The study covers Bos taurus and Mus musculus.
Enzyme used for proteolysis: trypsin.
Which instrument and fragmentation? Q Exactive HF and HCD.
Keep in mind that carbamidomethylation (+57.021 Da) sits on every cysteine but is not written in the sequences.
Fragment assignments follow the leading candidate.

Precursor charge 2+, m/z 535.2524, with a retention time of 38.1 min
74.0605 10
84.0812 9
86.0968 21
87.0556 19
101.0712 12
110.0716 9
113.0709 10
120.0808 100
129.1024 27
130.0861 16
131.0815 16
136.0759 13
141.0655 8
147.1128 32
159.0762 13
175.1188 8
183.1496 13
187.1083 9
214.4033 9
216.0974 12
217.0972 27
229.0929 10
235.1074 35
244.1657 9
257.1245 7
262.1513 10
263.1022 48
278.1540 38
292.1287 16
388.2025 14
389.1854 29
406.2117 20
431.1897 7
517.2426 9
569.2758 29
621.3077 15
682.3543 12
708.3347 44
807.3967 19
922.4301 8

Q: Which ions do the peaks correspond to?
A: [(147.1128, "y1 +K"), (278.1540, "y2 +M"), (406.2117, "y3 +Q"), (621.3077, "y5 +SQ"), (708.3347, "y6 +S"), (807.3967, "y7 +V"), (922.4301, "y8 +D"), (263.1022, "b2 +FD"), (129.1024, "y1-H2O"), (130.0861, "y1-NH3"), (388.2025, "y3-H2O"), (389.1854, "y3-NH3"), (517.2426, "y4-NH3"), (431.1897, "b4-H2O"), (235.1074, "a2"), (187.1083, "internal VS"), (216.0974, "internal SQ"), (257.1245, "internal QQ"), (84.0812, "Imm-K-NH3"), (101.0712, "Imm-Q"), (120.0808, "Imm-F")]

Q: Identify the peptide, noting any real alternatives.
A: FDVSSQQMK [near certain, 99%]

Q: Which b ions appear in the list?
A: b2.

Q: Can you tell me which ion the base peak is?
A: It is Imm-F at m/z 120.0808: the immonium ion of phenylalanine.

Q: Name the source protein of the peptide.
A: BBSome complex member BBS5 (Bbs5, Q9CZQ9, Mus musculus), residues 15 to 23; it is shared, with other genes numbering 1.